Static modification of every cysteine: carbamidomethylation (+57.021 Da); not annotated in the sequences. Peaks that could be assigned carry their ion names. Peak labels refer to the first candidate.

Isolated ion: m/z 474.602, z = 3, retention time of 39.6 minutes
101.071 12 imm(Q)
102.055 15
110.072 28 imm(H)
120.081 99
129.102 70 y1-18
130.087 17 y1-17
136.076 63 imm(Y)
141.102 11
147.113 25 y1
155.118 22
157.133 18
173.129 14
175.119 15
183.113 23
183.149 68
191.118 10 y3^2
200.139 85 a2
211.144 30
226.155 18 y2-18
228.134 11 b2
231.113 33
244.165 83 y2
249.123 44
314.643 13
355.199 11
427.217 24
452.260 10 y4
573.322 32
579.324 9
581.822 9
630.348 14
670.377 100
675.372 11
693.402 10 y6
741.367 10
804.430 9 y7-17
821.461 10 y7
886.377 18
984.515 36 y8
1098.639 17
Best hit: NLPIYQQLAHPK (99%)
Intensity explained: 43%; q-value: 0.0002; Protein: Thioesterase domain-containing protein (CAALFM_C504770WA, Q5AK57); Precursor neutral mass: 1420.784 Da

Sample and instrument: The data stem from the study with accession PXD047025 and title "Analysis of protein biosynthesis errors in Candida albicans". The origin of the sample is Candida albicans. Conditions of this sample: strain: T0; genotype: wild type; material: cells; medium: YPD; time: exponential phase (OD 1.0-1.5). Digestion was done with trypsin. The instrument was Q Exactive.